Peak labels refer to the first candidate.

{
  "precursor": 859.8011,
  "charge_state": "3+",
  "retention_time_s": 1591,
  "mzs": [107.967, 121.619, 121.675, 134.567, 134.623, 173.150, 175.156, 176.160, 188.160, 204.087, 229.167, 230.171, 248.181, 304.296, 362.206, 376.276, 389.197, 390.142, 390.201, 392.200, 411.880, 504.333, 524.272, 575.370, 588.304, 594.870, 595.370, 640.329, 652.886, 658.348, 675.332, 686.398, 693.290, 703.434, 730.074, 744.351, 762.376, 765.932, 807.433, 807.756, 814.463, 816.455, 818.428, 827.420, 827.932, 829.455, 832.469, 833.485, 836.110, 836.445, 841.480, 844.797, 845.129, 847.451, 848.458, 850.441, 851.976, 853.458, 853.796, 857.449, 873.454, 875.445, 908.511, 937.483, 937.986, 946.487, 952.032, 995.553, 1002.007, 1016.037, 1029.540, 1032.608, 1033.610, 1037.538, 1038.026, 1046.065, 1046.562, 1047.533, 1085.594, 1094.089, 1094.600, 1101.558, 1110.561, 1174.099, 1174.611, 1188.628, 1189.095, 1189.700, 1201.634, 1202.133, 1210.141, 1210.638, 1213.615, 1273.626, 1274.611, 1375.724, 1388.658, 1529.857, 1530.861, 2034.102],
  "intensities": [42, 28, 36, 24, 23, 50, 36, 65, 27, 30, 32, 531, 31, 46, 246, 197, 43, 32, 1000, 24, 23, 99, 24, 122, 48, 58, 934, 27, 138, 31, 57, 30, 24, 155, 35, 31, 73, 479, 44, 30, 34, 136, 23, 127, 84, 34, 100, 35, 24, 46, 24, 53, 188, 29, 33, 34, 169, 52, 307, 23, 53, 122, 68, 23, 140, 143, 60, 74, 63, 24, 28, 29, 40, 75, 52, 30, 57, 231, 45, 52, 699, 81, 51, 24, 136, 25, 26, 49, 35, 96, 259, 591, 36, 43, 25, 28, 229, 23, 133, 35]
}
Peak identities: 376.276 = y1 +K[TMT6plex] | 504.333 = y2 +Q | 575.370 = y3 +A | 703.434 = y4 +Q | 832.469 = y5 +E | 595.370 = y6 2+ +K[TMT6plex] | 652.886 = y7 2+ +D | 1530.861 = y9 +PE | 765.932 = y9 2+ | 816.455 = y10 2+ +T | 851.976 = y11 2+ +A | 908.511 = y12 2+ +L | 952.032 = y13 2+ +S | 995.553 = y14 2+ +S | 1046.065 = y15 2+ +T | 1094.600 = y16 2+ +P | 390.201 = b1 +[TMT6plex]-C[Carbamidomethyl] | 588.304 = b3 +PT | 675.332 = b4 +S | 762.376 = b5 +S | 875.445 = b6 +L | 946.487 = b7 +A | 1047.533 = b8 +T | 1273.626 = b10 +PE | 1388.658 = b11 +D | 873.454 = b12 2+ +K[TMT6plex] | 937.986 = b13 2+ +E | 1002.007 = b14 2+ +Q | 1037.538 = b15 2+ +A | 1101.558 = b16 2+ +Q | 686.398 = y4-NH3 | 814.463 = y5-H2O | 807.433 = y10-H2O 2+ | 1085.594 = y16-H2O 2+ | 744.351 = b5-H2O | 857.449 = b6-H2O | 1029.540 = b8-H2O | 362.206 = a1 | 847.451 = a6 | 853.796 = precursor-H2O 3+ | 230.171 = cleaved tag | 1046.562 = y15 2+ M+1
Peptide call: [TMT6plex]-C[Carbamidomethyl]PTSSLATPEDK[TMT6plex]EQAQK[TMT6plex]
Confidence in the match: high
Next best: n/a
Bonds covered: 15 of 16; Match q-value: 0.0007; Observed mass: 2576.381 Da

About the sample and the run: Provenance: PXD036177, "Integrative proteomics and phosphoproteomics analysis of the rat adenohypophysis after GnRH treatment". Sample origin: Rattus norvegicus. Proteins were subjected to digestion with trypsin. Fragmentation by HCD; spectra measured on Q Exactive HF.